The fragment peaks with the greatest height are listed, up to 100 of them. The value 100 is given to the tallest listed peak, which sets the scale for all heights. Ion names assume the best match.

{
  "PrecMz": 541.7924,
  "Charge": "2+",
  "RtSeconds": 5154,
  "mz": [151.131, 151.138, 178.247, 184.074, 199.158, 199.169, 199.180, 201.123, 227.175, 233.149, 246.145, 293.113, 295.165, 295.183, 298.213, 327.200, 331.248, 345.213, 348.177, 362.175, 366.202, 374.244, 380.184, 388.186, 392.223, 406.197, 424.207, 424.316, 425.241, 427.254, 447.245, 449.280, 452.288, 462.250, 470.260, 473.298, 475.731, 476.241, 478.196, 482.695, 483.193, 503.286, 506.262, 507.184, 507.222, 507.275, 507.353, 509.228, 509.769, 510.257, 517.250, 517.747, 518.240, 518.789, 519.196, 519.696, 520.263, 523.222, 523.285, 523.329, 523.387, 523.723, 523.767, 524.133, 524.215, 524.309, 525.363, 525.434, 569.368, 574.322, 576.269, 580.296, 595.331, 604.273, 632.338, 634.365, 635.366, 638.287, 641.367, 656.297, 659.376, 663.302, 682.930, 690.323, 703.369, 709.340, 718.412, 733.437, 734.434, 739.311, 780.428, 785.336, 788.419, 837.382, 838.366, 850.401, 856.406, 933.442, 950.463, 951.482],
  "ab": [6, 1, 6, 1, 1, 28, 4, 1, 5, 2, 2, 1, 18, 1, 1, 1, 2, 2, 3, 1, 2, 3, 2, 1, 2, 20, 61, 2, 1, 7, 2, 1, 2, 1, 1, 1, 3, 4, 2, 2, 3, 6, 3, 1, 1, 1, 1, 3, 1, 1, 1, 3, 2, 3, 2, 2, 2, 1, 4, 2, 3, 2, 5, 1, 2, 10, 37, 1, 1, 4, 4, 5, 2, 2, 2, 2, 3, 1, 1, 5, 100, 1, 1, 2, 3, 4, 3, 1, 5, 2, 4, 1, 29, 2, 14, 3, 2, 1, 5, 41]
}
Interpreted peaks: y2 (295.17), y3 (424.21), y5 (580.30), y6 (709.34), y7 (856.41), b2 (227.18), b3 (374.24), b4 (503.29), b6 (659.38), b7 (788.42), b8 (951.48), y3-H2O (406.20), b6-H2O (641.37), a2 (199.18), int EY (293.11)
Proposed peptide: ILFEGVEYI (confident, 99%)
Calculated monoisotopic mass: 1081.5696 Da | Error: +0.6 ppm | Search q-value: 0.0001 | Protein match: Dipeptidyl peptidase 8 (DPP8, Q6V1X1) | Precursor neutral mass: 1081.570 Da
Probable co-eluting peptide: ILAEFEM(ox)TL (2+), giving y2 (233.15), b3 (298.21), y3 (380.18), b4 (427.25), y4 (509.23), b5 (574.32), y5 (656.30), b6 (703.37), y6 (785.34), b7 (850.40)

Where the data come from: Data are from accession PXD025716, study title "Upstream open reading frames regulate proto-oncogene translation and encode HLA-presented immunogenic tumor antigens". In terms of species, the sample is from Homo sapiens. Sample conditions: material: CD34-enriched hematopoietic progenitor cells from mobilized blood; clinical group: benign (no hematological malignancy); extract: HLA class I peptides (W6/32 immunoaffinity); method: nano-LC-MS/MS, Orbitrap Fusion Lumos, CID, positive. The experiment did not involve protease digestion of the sample. The data were collected using CID fragmentation.